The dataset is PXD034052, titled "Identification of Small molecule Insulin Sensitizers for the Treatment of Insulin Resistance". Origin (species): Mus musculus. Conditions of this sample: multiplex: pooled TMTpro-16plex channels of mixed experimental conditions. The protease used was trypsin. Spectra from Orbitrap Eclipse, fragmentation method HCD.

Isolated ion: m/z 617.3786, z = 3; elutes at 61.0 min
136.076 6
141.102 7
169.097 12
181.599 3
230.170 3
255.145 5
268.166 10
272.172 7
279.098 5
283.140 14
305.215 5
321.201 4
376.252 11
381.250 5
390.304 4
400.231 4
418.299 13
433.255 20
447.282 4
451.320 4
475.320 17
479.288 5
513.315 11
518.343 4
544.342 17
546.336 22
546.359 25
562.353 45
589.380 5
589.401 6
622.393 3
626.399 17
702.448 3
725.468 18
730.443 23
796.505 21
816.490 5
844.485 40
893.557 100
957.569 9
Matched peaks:
272.172 y2
400.231 y3
513.315 y4
626.399 y5
725.468 y6
796.505 y7
893.557 y8
447.282 y8++
376.252 b1
475.320 b2
562.353 b3
730.443 b5
844.485 b6
957.569 b7
255.145 y2-NH3
544.342 b3-H2O
702.448 a5
816.490 a6
141.102 internal PA-CO
169.097 internal PA
268.166 internal PAV
283.140 internal PAN
381.250 internal LPAV
622.393 internal PAVLLQ
305.215 cleaved tag
ID: [TMTpro]-AVSPANLPAVLLQPR
Estimated confidence: very strong, 99%
Formula: C78[13C]7H145N21[15N]2O22; Mass error: +1.6 ppm; Cleavages seen: 12 of 14; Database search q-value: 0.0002; Observed mass: 1849.114 Da; Peptide ends: one end was not made by the enzyme; Stretches of unproven order: P4-A5, P14-R15